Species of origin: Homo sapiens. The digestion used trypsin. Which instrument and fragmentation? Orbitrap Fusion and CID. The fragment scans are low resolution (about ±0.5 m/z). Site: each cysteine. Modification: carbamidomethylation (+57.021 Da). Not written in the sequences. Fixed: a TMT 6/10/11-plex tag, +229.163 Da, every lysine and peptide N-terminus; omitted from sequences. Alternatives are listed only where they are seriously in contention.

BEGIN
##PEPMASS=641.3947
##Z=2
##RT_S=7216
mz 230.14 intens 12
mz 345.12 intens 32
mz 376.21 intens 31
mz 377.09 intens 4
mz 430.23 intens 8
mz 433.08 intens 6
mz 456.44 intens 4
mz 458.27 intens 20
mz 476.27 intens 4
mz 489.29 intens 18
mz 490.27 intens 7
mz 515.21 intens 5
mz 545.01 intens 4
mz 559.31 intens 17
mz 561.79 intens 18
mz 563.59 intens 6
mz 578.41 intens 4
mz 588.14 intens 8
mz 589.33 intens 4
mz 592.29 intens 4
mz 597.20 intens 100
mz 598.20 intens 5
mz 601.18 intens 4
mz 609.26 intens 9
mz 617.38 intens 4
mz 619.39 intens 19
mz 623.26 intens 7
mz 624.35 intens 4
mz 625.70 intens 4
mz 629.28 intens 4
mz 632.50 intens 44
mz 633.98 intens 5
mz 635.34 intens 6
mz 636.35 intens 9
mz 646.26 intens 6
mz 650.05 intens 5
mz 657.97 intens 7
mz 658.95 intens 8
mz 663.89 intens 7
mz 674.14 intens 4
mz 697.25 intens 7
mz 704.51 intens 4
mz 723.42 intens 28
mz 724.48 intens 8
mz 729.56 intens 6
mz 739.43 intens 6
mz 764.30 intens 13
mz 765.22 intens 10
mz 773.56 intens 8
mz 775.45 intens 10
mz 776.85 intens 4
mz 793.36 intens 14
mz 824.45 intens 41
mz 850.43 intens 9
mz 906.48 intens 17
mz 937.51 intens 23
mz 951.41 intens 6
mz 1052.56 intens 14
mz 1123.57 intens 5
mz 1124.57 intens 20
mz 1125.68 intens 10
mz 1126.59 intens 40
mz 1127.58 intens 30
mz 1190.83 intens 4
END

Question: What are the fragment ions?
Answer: y1 +K = 376.21, y2 +L = 489.29, y3 +F = 636.35, y4 +S = 723.42, y5 +T = 824.45, y6 +I = 937.51, b1 +D = 345.12, b2 +I = 458.27, b3 +T = 559.31, b4 +S = 646.26, b5 +F = 793.36, b6 +L = 906.48, y3-NH3 = 619.39, b5-H2O = 775.45, a2 = 430.23, prec-H2O^2+ = 632.50, y1 iso1 = 377.09, y2 iso1 = 490.27, y4 iso1 = 724.48

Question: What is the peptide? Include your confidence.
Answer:
- DITSFLK, 99%